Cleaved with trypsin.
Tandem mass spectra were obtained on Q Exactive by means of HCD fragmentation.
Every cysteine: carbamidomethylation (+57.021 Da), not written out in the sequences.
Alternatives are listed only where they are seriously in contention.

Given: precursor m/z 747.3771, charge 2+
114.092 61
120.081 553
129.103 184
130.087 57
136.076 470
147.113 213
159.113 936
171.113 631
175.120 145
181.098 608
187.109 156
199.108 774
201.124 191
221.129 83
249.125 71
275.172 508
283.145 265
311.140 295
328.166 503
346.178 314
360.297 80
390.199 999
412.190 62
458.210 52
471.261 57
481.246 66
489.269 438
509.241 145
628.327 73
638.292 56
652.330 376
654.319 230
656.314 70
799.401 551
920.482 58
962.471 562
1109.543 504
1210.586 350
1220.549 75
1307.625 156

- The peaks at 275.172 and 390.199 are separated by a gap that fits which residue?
  Observed 115.027, residue mass 115.027, matched to asparagine (N) with deamidation.

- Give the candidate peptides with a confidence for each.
  * SVPTFYFYVN(deam)GAK, 99%

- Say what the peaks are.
  y1 (147.113) | y3 (275.172) | y4 (390.199) | y5 (489.269) | y6 (652.330) | y7 (799.401) | y8 (962.471) | y9 (1109.543) | y10 (1210.586) | y11 (1307.625) | y11^2 (654.319) | b2 (187.109) | y1-H2O (129.103) | y1-NH3 (130.087) | y2-NH3 (201.124) | a2 (159.113) | PT-CO internal (171.113) | PT-H2O internal (181.098) | PT internal (199.108) | TF-CO internal (221.129) | TF internal (249.125) | FY-CO internal (283.145) | FY internal (311.140) | PTF-H2O internal (328.166) | PTF internal (346.178) | TFY internal (412.190) | FYF internal (458.210) | PTFY internal (509.241) | PTFYF internal (656.314) | immonium F (120.081) | immonium Y (136.076)

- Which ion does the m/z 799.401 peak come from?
  That's y7 at m/z 799.401, in other words the last 7 residues (FYVNGAK), charge 1+.